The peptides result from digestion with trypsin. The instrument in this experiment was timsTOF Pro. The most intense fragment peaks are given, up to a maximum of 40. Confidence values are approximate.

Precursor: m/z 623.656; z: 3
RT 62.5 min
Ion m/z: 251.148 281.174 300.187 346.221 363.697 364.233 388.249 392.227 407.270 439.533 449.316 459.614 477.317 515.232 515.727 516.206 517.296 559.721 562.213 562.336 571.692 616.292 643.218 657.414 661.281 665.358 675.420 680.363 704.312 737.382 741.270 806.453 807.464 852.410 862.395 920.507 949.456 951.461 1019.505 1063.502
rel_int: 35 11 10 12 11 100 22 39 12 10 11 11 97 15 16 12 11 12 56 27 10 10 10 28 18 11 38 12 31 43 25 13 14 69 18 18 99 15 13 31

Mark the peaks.
388.25 -> y4, 517.30 -> y5 +E, 680.36 -> y6 +Y, 737.38 -> y7 +G, 852.41 -> y8 +D, 949.46 -> y9 +P, 1063.50 -> y10 +N, 251.15 -> b2 +IH, 364.23 -> b3 +I, 477.32 -> b4 +L, 675.42 -> b6 +PT, 806.45 -> b7 +M, 920.51 -> b8 +N, 346.22 -> b3-H2O, 657.41 -> b6-H2O, 562.21 -> int. PDGYE, 661.28 -> int. PDGYEV

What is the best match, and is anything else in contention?
IHILPTMNPDGYEVAAK [99%]

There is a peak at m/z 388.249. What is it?
m/z: 388.249 | Ion: y4 | Description: the last 4 residues (VAAK), charge 1+

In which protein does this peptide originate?
Carboxypeptidase E (cpn1, A0A8C7QMW5, Oncorhynchus mykiss), residues 127 to 143 (other genes whose proteins hold it: 3).